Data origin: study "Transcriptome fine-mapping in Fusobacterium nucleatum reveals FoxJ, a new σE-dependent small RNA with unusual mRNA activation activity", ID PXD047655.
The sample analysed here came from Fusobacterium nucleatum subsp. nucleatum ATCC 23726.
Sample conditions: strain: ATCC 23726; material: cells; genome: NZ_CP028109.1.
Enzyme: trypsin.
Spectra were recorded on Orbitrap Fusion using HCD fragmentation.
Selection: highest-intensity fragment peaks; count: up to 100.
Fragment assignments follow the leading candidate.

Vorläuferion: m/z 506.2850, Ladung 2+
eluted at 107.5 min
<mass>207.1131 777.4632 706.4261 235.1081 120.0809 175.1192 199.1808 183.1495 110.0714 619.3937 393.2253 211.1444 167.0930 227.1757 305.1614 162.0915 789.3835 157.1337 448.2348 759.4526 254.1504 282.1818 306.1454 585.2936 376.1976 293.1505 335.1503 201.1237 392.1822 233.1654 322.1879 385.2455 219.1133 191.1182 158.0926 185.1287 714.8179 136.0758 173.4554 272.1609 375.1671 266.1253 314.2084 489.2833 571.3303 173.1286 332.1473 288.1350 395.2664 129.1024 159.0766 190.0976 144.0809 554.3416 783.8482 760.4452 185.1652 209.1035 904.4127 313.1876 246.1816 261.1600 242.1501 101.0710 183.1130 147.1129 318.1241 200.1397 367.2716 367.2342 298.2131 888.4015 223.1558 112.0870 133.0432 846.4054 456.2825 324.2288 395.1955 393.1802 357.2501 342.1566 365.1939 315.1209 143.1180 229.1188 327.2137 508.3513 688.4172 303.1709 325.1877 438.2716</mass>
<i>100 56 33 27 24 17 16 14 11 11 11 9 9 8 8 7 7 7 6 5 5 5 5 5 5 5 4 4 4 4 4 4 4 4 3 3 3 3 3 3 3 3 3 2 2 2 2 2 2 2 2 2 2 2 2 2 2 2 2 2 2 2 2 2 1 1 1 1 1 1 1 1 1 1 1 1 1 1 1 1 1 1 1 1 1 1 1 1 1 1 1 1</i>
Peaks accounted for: 175.12 (y(1)+); 322.19 (y(2)+); 393.23 (y(3)+); 619.39 (y(5)+); 706.43 (y(6)+); 777.46 (y(7)+); 235.11 (b(2)+); 306.15 (b(3)+); 393.18 (b(4)+); 158.09 (y(1)-NH3+); 305.16 (y(2)-NH3+); 376.20 (y(3)-NH3+); 489.28 (y(4)-NH3+); 688.42 (y(6)-H2O+); 759.45 (y(7)-H2O+); 288.14 (b(3)-H2O+); 375.17 (b(4)-H2O+); 207.11 (a(2)+); 157.13 (internal LA-CO); 159.08 (internal AS); 173.13 (internal SL-CO); 183.11 (internal SL-H2O); 185.13 (internal LA); 191.12 (internal FA-CO); 199.18 (internal LL-CO); 201.12 (internal SL); 219.11 (internal FA); 227.18 (internal LL); 254.15 (internal ASL-H2O); 272.16 (internal ASL); 298.21 (internal LLA); 314.21 (internal SLL); 385.25 (internal ASLL); 112.09 (immonium R-NH3); 120.08 (immonium F)
Peptide matches:
1) SFASLLAFR (99%)
Modifications: none
Backbone bonds with an ion: 6 of 8
Organism: Fusobacterium nucleatum
Order taken from the database: S1-F2